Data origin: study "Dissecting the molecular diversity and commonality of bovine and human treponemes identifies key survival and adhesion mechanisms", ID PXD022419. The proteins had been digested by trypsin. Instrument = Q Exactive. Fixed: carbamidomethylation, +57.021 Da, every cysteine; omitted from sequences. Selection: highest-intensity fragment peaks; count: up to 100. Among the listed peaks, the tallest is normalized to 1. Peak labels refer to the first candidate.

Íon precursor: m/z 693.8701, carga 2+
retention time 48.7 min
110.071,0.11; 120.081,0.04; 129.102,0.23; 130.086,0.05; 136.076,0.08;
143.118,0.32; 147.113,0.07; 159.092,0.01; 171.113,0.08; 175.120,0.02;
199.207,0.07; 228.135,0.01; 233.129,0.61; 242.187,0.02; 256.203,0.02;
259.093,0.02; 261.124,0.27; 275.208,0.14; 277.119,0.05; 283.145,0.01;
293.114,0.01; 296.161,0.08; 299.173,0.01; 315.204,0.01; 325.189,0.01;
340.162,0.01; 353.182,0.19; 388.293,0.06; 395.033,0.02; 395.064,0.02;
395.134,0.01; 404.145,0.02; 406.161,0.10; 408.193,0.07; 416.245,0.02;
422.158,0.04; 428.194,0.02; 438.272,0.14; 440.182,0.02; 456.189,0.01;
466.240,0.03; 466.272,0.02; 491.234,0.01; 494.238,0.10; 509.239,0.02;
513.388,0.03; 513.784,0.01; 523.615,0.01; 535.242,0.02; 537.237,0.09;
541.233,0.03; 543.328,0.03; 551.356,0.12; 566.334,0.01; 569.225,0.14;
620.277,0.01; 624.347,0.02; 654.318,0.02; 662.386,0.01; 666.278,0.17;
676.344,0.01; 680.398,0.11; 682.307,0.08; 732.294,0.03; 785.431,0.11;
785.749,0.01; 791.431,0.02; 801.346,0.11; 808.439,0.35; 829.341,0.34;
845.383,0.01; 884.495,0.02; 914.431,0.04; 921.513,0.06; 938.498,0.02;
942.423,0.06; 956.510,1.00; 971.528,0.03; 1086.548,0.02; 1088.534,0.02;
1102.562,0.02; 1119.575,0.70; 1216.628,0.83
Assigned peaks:
- imm F, 120.081
- y1-18, 129.102
- y1-17, 130.086
- imm Y, 136.076
- a2, 143.118
- y1, 147.113
- b2, 171.113
- int. PY-28, 233.129
- int. IK, 242.187
- int. EE, 259.093
- int. PY, 261.124
- y2, 275.208
- int. FE, 277.119
- int. EY, 293.114
- y3, 388.293
- int. EEY-18, 404.145
- int. FEE, 406.161
- int. PYF, 408.193
- int. EEY, 422.158
- int. YFE, 440.182
- int. EEYI, 535.242
- int. PYFE, 537.237
- y4, 551.356
- int. YFEE, 569.225
- y5-18, 662.386
- int. PYFEE, 666.278
- y5, 680.398
- y6-18, 791.431
- int. PYFEEY, 829.341
- y7-18, 938.498
- y7, 956.510
- y8, 1119.575
- y9, 1216.628
Suggested sequence: AVPYFEEYIKK (99%)
Calculated monoisotopic mass: 1385.7231 Da
Matched intensity: 73%
Bond coverage: 8 of 10
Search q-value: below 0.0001
From protein: 2,3-bisphosphoglycerate-dependent phosphoglycerate mutase (gpmA, A0A0B7GTS8)
Position in protein: 158-168
Order taken from the database: A1-V2, F5-E6